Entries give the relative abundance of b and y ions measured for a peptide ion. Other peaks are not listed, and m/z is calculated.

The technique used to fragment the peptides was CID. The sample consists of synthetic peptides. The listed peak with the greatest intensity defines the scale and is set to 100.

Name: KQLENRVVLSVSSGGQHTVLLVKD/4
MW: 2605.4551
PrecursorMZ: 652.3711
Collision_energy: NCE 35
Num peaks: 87
250.147 1 b4++
257.149 2 b6+++
257.161 2 b2
262.140 20 y2
290.171 1 b7+++
294.192 2 y5++
307.169 1 b5++
308.855 2 y8+++
323.194 1 b8+++
361.208 12 y3
370.245 2 b3
370.549 2 y10+++
385.219 2 b6++
389.900 3 b10+++
394.250 2 y7++
418.566 2 y12+++
422.922 3 b11+++
434.754 6 b7++
462.779 9 y8++
474.292 11 y4
480.600 4 y14+++
484.288 11 b8++
499.287 5 b4
509.611 3 y15+++
518.958 8 b15+++
526.809 6 y9++
540.830 11 b9++
547.305 4 y16+++
555.319 8 y10++
561.644 6 b16+++
580.328 6 y17+++
583.830 8 y11++
584.346 19 b10++
587.376 20 y5
607.331 34 b17+++
613.330 11 b5
613.351 11 y18+++
627.346 13 y12++
633.880 43 b11++
641.013 51 b18+++
665.385 8 y19+++
670.862 11 y13++
674.036 54 b19+++
677.396 10 b12++
686.445 9 y6
703.399 26 y20+++
720.396 9 y14++
746.413 16 y21+++
749.423 88 b14++
749.425 88 b21+++
763.912 17 y15++
769.432 12 b6
777.934 17 b15++
782.448 21 b22+++
784.108 45 y22+++
787.492 19 y7
820.454 16 y16++
826.794 100 y23+++
841.963 14 b16++
868.500 4 b7
869.989 7 y17++
910.492 12 b17++
919.523 6 y18++
924.551 11 y8
961.016 2 b18++
967.568 3 b8
997.573 2 y19++
1010.550 18 b19++
1052.610 3 y9
1054.595 3 y20++
1067.092 50 b20++
1080.652 3 b9
1109.631 14 y10
1123.634 49 b21++
1166.653 3 y11
1167.684 2 b10
1173.169 2 b22++
1175.658 2 y22++
1253.685 2 y12
1266.753 1 b11
1340.717 1 y13
1353.785 1 b12
1439.785 1 y14
1440.817 1 b13
1526.817 1 y15
1554.860 1 b15
1639.901 1 y16

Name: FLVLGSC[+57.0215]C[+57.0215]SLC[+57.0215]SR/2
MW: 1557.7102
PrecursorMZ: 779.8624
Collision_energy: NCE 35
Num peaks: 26
261.160 15 b2
262.151 6 y2
360.228 22 b3
422.182 17 y3
473.312 10 b4
515.199 2 y8++
530.334 5 b5
535.266 9 y4
543.710 2 y9++
600.252 47 y10++
617.366 6 b6
622.298 11 y5
649.786 48 y11++
706.328 4 y12++
782.328 1 y6
937.427 4 b8
942.359 21 y7
1024.459 4 b9
1029.391 33 y8
1086.412 100 y9
1137.543 13 b10
1199.497 42 y10
1297.574 7 b11
1298.565 12 y11
1384.606 2 b12
1411.649 1 y12

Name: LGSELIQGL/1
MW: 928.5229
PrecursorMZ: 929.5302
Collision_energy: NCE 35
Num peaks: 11
317.182 3 y3
387.187 10 b4
430.266 13 y4
500.271 39 b5
543.350 8 y5
613.356 72 b6
672.393 2 y6
741.414 100 b7
759.425 5 y7
798.436 84 b8
816.446 69 y8

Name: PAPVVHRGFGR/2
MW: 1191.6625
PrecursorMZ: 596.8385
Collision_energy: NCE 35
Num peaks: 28
169.097 2 b2
175.119 7 y1
232.140 2 y2
266.150 1 b3
296.669 8 y5++
301.176 11 b6++
365.199 12 y6++
365.218 12 b4
379.209 4 y3
379.227 4 b7++
414.733 9 y7++
436.230 42 y4
464.267 13 y8++
464.287 13 b5
481.272 8 b9++
509.783 3 b10++
512.794 100 y9++
548.312 36 y10++
592.331 2 y5
601.346 5 b6
729.390 9 y6
757.447 12 b7
828.459 9 y7
927.527 1 y8
961.537 3 b9
1018.558 17 b10
1024.580 6 y9
1095.617 1 y10

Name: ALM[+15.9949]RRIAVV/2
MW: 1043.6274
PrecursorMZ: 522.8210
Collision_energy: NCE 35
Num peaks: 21
185.128 5 b2
217.155 15 y2
279.192 2 y5++
288.192 1 y3
322.687 11 b5++
332.164 2 b3
357.243 12 y6++
379.229 4 b6++
401.276 9 y4
414.747 41 b7++
430.760 4 y7++
464.281 100 b8++
487.302 4 y8++
488.265 4 b4
557.377 12 y5
644.366 15 b5
713.478 5 y6
757.450 1 b6
828.487 7 b7
860.513 2 y7
927.556 3 b8

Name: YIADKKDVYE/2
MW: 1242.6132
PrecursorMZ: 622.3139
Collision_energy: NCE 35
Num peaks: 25
277.155 31 b2
296.160 1 b5++
311.124 26 y2
327.161 1 y5++
348.192 5 b3
360.208 1 b6++
391.208 9 y6++
410.192 1 y3
417.721 1 b7++
448.722 2 y7++
463.219 13 b4
467.256 4 b8++
484.240 58 y8++
540.782 22 y9++
548.787 26 b9++
591.314 6 b5
653.314 11 y5
719.409 3 b6
781.409 29 y6
834.436 8 b7
896.436 17 y7
933.504 43 b8
967.473 100 y8
1080.557 1 y9
1096.567 6 b9

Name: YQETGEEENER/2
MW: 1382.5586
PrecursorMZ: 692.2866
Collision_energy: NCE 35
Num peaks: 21
292.129 33 b2
304.162 3 y2
403.170 1 y6++
418.204 8 y3
421.172 18 b3
482.204 1 y8++
522.219 9 b4
547.247 12 y4
579.241 3 b5
610.755 7 y10++
676.290 24 y5
708.284 6 b6
805.332 9 y6
837.326 4 b7
862.354 37 y7
963.401 55 y8
966.369 5 b8
1080.412 1 b9
1092.444 100 y9
1209.454 3 b10
1220.503 1 y10